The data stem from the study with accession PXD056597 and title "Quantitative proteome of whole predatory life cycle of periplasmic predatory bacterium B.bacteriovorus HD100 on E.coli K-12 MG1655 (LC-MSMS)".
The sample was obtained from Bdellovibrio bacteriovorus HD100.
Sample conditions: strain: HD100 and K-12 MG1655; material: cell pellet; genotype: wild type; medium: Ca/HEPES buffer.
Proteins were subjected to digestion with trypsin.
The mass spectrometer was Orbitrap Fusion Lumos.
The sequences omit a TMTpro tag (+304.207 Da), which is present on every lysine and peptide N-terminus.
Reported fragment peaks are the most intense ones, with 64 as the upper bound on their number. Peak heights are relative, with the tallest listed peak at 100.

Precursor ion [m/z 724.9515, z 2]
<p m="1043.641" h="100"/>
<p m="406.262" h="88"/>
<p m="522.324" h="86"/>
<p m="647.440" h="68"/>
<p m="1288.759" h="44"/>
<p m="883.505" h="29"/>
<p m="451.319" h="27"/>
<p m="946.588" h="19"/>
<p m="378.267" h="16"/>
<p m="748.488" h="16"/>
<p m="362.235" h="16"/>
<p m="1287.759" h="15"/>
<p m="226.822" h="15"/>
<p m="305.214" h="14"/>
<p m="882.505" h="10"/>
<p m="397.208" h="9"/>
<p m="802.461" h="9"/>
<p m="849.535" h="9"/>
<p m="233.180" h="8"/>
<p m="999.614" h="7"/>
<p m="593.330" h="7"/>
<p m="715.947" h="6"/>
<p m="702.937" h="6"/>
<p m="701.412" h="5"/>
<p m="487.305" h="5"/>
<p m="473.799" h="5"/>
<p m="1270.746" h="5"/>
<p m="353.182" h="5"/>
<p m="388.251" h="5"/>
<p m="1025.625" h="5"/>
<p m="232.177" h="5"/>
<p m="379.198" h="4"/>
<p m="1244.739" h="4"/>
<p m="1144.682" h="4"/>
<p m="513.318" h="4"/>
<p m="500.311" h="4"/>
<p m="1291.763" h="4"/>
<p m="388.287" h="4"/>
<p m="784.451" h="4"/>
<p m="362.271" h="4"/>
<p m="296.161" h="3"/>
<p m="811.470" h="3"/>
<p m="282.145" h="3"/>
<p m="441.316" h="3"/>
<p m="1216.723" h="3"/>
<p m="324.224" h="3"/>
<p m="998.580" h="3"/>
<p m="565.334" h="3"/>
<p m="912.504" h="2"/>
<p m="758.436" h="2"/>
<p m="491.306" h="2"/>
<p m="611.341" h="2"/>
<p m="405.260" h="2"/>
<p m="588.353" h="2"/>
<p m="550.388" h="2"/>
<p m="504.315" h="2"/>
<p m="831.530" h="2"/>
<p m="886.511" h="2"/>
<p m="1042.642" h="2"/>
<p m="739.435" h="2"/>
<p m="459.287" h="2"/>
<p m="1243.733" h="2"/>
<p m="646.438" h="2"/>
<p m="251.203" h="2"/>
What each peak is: {"y1": 451.319, "y2": 550.388, "y3": 647.440, "y4": 748.488, "y5": 849.535, "y6": 946.588, "y6++": 473.799, "y7": 1043.641, "y7++": 522.324, "b1": 406.262, "b4": 701.412, "b5": 802.461, "b7": 998.580, "y5-H2O": 831.530, "y7-H2O": 1025.625, "y7-H2O++": 513.318, "b5-H2O": 784.451, "a1": 378.267, "p-H2O++": 715.947, "int(PPT)": 296.161, "int(PPTT)": 397.208, "int(PPTTPV)": 593.330, "tag ion": 305.214}
First choice: TPPTTPVK [high]
Modifications: only the fixed ones
Mass error: -0.8 ppm
Bonds covered: 7 of 7
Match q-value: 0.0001
Protein match: Regulatory protein (phcB, Q6MIS7)
Neutral mass: 1447.888 Da